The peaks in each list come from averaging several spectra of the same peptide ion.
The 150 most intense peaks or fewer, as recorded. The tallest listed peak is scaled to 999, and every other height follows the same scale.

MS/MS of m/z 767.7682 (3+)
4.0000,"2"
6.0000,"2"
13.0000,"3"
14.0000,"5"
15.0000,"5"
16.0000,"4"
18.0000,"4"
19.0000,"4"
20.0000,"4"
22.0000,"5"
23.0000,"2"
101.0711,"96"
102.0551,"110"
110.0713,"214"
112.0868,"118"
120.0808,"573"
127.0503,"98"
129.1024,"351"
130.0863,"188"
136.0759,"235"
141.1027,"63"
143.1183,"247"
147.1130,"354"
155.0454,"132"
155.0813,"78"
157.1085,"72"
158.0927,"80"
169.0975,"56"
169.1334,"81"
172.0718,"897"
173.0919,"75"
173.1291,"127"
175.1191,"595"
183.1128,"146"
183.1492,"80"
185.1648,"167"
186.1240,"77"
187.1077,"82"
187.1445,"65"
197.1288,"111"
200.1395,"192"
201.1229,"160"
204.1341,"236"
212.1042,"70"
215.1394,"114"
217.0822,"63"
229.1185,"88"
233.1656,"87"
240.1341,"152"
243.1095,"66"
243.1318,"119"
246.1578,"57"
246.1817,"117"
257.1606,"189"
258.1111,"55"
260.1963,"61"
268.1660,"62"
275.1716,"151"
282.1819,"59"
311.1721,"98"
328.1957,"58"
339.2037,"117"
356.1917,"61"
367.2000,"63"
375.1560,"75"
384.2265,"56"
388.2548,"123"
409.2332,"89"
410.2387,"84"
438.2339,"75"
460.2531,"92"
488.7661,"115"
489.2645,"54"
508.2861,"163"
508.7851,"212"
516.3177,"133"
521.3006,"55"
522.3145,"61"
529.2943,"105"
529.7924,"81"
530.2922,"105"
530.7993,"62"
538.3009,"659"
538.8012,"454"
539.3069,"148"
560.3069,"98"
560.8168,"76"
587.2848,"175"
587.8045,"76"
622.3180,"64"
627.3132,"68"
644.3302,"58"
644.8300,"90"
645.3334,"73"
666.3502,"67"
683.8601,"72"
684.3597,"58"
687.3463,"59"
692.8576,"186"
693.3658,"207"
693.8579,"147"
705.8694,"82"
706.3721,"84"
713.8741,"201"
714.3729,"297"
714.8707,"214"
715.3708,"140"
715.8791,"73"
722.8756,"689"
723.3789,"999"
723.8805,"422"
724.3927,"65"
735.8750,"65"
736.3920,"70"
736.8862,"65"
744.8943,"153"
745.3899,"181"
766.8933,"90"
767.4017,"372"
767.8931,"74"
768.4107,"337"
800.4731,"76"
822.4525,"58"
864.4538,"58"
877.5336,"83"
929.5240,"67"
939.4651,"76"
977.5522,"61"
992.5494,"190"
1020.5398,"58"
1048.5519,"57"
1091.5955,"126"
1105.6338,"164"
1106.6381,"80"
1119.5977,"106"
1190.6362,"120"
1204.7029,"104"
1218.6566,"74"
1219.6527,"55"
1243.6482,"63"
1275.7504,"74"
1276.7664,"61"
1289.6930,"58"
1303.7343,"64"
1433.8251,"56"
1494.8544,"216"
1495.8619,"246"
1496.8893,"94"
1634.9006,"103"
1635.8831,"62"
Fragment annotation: 169.10 -> y1+ +K-(na), 538.30 -> y6+, 822.45 -> y9+ +GNI, 992.55 -> y11+ +GL, 1105.63 -> y12+ +L, 1204.70 -> y13+ +V, 1275.75 -> y14+ +A, 172.07 -> b2+ +GN, 384.23 -> b4+ +LV, 155.05 -> b2-NH3+, 367.20 -> b4-NH3+, 438.23 -> b5-NH3+, 257.16 -> a3+, 539.31 -> y6+ isotope, 1106.64 -> y12+ isotope, 1276.77 -> y14+ isotope
Candidate sequences:
- GNLVAVISNGTAVLGLGNIGALAGK and a sodium ion in place of a proton (+21.982 Da), position not fixed by the fragments (0.90)
Organism: Escherichia coli

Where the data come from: organism=Escherichia coli. Method used for fragmentation: HCD.